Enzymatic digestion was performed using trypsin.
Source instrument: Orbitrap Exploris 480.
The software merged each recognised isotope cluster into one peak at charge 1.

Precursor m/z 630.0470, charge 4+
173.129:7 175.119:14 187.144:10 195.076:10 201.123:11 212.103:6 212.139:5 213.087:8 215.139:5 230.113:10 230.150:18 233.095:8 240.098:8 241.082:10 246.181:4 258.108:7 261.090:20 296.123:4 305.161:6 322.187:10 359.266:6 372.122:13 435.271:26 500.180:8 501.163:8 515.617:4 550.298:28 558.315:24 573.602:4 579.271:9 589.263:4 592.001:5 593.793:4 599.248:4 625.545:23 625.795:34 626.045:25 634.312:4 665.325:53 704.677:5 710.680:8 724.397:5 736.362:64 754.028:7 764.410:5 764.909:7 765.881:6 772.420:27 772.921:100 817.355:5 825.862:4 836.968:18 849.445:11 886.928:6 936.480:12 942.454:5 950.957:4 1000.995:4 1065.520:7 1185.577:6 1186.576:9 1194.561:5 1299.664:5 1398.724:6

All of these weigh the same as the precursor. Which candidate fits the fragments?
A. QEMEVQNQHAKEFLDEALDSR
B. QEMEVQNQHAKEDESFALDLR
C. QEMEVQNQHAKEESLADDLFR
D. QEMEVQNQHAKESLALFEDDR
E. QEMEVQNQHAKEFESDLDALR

Selected: C, QEMEVQNQHAKEESLADDLFR.

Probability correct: 0.99
Peak annotations: 175.119 = y1 | 322.187 = y2 | 435.271 = y3 | 550.298 = y4 | 665.325 = y5 | 736.362 = y6 | 849.445 = y7 | 936.480 = y8 | 1065.520 = y9 | 1194.561 = y10 | 765.881 = y13++ | 886.928 = y15++ | 950.957 = y16++ | 634.312 = y16+++ | 754.028 = y19+++ | 258.108 = b2 | 305.161 = y2-NH3 | 942.454 = y16-NH3++ | 240.098 = b2-H2O | 241.082 = b2-NH3 | 372.122 = b3-NH3 | 500.180 = b4-H2O | 501.163 = b4-NH3 | 599.248 = b5-H2O | 825.862 = b14-H2O++ | 230.113 = a2 | 625.545 = prec-H2O++++ | 625.795 = prec-NH3++++ | 173.129 = SL-CO internal | 201.123 = SL internal | 233.095 = EM-CO internal | 261.090 = EM internal | 626.045 = prec-NH3++++ isotope